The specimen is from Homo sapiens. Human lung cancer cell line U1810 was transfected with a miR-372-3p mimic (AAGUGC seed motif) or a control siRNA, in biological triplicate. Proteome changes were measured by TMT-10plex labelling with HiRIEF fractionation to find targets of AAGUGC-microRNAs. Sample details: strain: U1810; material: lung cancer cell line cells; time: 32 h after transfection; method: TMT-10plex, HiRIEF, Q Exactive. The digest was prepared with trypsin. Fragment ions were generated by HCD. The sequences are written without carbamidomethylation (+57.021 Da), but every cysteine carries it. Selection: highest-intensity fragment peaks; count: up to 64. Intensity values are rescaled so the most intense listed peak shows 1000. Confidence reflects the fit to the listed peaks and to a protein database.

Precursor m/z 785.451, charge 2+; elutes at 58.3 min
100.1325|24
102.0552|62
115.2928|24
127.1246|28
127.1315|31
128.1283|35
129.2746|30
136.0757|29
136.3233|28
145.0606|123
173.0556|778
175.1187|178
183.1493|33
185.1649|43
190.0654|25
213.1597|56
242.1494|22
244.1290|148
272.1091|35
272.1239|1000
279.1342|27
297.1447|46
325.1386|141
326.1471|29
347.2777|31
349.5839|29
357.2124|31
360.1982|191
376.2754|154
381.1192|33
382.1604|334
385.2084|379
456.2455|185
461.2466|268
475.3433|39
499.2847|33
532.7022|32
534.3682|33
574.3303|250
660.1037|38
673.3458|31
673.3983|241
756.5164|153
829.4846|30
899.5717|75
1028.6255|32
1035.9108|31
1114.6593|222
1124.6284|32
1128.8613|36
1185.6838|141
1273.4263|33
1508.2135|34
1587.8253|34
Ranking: {"(carb)-EVLASQLLVLTGQR": "confident"}
Modified residues: carbamylation on the N-terminus | Elemental formula: C68H120N20O22 | Calculated monoisotopic mass: 1568.8886 Da | Matched intensity: 71% | Protein: Rab3 GTPase-activating protein non-catalytic subunit (RAB3GAP2, Q9H2M9) | Protein's organism: Homo sapiens | Precursor neutral mass: 1568.887 Da | Residues whose order the peaks leave open: S5-Q6, G12-Q13
What each peak is:
| m/z | ion |
|---|---|
| 272.1239 | b2 |
| 173.0556 | b1 |
| 385.2084 | b3 |
| 461.2466 | y4 |
| 574.3303 | y5 |
| 673.3983 | y6 |
| 1114.6593 | y10 |
| 360.1982 | y3 |
| 456.2455 | b4 |
| 175.1187 | y1 |
| 244.1290 | a2 |
| 1185.6838 | y11 |
| 145.0606 | a1 |
| 899.5717 | y8 |
| 102.0552 | Imm-E |
| 213.1597 | int VL |
| 185.1649 | int VL-28 |
| 357.2124 | a3 |
| 242.1494 | int QL |